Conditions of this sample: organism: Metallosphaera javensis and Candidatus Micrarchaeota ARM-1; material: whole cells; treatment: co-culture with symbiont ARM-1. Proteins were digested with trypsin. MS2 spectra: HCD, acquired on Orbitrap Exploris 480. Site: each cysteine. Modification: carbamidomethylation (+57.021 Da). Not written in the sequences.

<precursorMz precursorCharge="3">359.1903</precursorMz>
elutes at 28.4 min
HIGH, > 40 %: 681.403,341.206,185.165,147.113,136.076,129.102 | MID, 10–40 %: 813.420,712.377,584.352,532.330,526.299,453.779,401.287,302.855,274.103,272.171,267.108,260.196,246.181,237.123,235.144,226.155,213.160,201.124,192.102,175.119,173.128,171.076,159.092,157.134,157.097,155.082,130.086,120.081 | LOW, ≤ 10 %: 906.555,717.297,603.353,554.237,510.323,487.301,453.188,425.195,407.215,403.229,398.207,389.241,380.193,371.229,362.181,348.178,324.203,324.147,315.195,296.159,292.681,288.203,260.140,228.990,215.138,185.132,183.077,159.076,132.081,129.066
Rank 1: VYTWHELK
Certainty: confident
Other contenders: none
Modifications: none
Calculated monoisotopic mass: 1074.5498 Da
Share of listed intensity explained: 39%
Bonds covered: 6 of 7
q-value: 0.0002
Neutral mass: 1074.549 Da
Residues whose order the peaks leave open: V1-Y2
Annotation: 136.076 is Imm-Y, 147.113 is y1, 129.102 is y1-H2O, 130.086 is y1-NH3, 526.299 is y4, 260.196 is y2, 712.377 is y5, 159.092 is Imm-W, 813.420 is y6, 235.144 is a2, 453.188 is internal-WHE, 371.229 is y3-H2O, 389.241 is y3, 407.215 is y6++, 380.193 is internal-HEL, 554.237 is internal-TWHE, 398.207 is y6-H2O++, 425.195 is internal-TWH, 348.178 is y5-NH3++, 362.181 is internal-HEL-H2O